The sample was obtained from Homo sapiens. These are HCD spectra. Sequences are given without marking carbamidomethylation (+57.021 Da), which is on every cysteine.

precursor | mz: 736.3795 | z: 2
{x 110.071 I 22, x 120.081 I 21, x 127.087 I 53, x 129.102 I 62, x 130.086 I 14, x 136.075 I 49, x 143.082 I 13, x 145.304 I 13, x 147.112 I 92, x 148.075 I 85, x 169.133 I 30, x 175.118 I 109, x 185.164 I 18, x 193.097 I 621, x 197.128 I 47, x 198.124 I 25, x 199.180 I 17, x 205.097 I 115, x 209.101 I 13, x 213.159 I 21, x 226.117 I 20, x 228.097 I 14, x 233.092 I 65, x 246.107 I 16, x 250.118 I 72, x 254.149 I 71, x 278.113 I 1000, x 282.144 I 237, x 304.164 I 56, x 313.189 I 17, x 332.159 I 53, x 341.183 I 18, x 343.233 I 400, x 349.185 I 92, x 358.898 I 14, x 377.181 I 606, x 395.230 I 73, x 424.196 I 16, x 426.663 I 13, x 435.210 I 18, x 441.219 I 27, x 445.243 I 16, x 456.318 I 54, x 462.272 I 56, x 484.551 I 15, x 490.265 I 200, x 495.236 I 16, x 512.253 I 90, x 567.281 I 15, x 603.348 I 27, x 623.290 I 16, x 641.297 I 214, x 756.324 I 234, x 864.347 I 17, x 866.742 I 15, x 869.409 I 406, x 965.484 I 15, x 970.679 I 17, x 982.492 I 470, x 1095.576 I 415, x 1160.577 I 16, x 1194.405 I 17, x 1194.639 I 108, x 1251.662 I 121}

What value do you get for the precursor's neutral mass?
Neutral mass = 2 × (m/z − 1.00728) = 1470.744 Da.

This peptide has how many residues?
12 amino acid residues.

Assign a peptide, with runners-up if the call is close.
1. [Carbamyl]-FSVIILDEAHER (confidence 0.99)

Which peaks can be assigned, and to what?
175.118 = y1, 304.164 = y2, 441.219 = y3, 512.253 = y4, 641.297 = y5, 756.324 = y6, 869.409 = y7, 435.210 = y7^2, 982.492 = y8, 1095.576 = y9, 1194.639 = y10, 278.113 = b2, 377.181 = b3, 490.265 = b4, 603.348 = b5, 424.196 = y3-17, 623.290 = y5-18, 250.118 = a2, 349.185 = a3, 462.272 = a4, 185.164 = int VI-28, 209.101 = int AH, 213.159 = int VI, 110.071 = imm(H), 120.081 = imm(F)

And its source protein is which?
Probable ATP-dependent RNA helicase DHX40 (DHX40, Q8IX18), residues 167 to 178.

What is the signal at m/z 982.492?
m/z 982.492 is labelled y8, which refers to the last 8 residues (ILDEAHER), charge 1+.

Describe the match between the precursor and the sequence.
Theory gives m/z 736.3806; the error is then -1.5 ppm.

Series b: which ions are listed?
b2, b3, b4 and b5.